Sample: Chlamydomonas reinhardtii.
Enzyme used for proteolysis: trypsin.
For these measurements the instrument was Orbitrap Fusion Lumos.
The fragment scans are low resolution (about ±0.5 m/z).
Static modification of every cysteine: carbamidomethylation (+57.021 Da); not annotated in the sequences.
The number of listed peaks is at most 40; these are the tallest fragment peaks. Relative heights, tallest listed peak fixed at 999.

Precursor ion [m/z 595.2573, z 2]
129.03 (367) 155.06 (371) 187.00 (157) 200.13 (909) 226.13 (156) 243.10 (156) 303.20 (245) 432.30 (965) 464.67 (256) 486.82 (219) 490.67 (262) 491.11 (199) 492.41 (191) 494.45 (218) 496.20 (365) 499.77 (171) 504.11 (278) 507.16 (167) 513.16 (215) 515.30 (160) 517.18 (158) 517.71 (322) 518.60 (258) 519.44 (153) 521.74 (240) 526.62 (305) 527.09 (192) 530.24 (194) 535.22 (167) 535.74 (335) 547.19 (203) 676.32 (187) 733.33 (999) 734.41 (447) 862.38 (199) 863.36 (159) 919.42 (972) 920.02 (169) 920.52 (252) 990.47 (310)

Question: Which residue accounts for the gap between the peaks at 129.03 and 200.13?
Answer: The gap amounts to 71.10; the matching residue is alanine (A) at residue mass 71.04.

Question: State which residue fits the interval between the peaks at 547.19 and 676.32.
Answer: The match is glutamate (E): gap 129.13, residue mass 129.04.

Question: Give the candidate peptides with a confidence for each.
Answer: AGAAGEGEDERQ
Assignment confidence: 99%
Other possibilities: none found

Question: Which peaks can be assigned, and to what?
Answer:
m/z 129.03: b2
m/z 200.13: b3
m/z 243.10: a4
m/z 303.20: y2
m/z 432.30: y3
m/z 496.20: b7-H2O or y9^2
m/z 530.24: y4-NH3
m/z 547.19: y4
m/z 676.32: y5
m/z 733.33: y6
m/z 734.41: y6 13C
m/z 862.38: y7
m/z 919.42: y8
m/z 990.47: y9

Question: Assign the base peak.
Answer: It is y6 at m/z 733.33: the last 6 residues (GEDERQ), charge 1+.